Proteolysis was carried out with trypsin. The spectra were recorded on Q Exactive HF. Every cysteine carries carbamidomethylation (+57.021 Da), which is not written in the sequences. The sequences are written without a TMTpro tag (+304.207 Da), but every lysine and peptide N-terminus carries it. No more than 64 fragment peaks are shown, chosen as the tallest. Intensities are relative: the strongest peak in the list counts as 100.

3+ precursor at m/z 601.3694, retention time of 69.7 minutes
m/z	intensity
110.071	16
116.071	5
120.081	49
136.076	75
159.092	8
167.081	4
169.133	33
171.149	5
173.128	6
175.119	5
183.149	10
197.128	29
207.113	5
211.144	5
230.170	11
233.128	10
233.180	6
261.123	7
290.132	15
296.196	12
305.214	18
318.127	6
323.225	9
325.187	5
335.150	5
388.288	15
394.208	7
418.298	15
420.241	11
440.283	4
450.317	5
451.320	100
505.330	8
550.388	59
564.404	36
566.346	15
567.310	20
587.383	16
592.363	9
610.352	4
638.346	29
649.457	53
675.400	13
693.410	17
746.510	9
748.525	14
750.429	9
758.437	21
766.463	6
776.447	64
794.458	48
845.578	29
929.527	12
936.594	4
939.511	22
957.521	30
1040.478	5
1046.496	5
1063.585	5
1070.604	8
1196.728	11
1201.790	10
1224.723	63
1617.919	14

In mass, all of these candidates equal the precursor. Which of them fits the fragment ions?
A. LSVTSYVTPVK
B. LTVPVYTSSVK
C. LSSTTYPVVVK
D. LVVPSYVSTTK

Answer: C (LSSTTYPVVVK). b and y ion matches: 4 for A, 3 for B, 11 for C and 2 for D.

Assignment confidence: confident
Assignments: 451.320 y1 +K, 550.388 y2 +V, 649.457 y3 +V, 748.525 y4 +V, 845.578 y5 +P, 418.298 b1 +L, 505.330 b2 +S, 592.363 b3 +S, 693.410 b4 +T, 794.458 b5 +T, 957.521 b6 +Y, 675.400 b4-H2O, 776.447 b5-H2O, 939.511 b6-H2O, 766.463 a5, 929.527 a6, 169.133 PV-CO internal, 197.128 PV internal, 233.128 YP-CO internal, 261.123 YP internal, 290.132 STT internal, 296.196 PVV internal, 136.076 Y immonium, 305.214 intact tag